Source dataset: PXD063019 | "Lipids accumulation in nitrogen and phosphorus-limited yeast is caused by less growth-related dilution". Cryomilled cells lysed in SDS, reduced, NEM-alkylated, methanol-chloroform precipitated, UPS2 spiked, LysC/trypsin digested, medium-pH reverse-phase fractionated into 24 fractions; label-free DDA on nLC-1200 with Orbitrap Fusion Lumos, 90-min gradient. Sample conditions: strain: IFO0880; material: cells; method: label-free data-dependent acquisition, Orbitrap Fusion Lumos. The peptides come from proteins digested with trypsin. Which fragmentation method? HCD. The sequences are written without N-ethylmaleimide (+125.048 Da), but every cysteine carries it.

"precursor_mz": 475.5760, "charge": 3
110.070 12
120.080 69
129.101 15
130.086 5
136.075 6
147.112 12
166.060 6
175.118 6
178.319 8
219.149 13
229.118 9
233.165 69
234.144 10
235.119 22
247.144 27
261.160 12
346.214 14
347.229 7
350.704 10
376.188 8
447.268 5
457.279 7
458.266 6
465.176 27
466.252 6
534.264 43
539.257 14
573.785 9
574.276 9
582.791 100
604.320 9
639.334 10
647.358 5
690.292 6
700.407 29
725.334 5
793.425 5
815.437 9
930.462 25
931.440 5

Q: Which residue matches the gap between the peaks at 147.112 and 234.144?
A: The gap is 87.032, which matches serine (S), residue mass 87.032.

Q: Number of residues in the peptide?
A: 12 amino acid residues.

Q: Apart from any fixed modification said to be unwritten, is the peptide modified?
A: None.

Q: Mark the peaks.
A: 147.112: y1 +K, 234.144: y2 +S, 347.229: y3 +L, 700.407: y6 +PQQ, 350.704: y6(2+), 815.437: y7 +D, 930.462: y8 +D, 534.264: y9(2+) +H, 582.791: y10(2+) +P, 639.334: y11(2+) +L, 261.160: b2 +FL, 725.334: b6, 130.086: y1-NH3, 457.279: y4-H2O, 458.266: y4-NH3, 573.785: y10-H2O(2+), 574.276: y10-NH3(2+), 233.165: a2, 235.119: int PH, 465.176: int PHDD, 690.292: int PHDDPQ, 110.070: immonium H, 120.080: immonium F

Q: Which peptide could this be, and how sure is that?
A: FLPHDDPQQLSK, 99%

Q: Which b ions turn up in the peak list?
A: b2 and b6.

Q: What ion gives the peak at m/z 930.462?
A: The ion at m/z 930.462 is y8, corresponding to the last 8 residues (DDPQQLSK), charge 1+.

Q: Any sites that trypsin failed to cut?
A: There are none.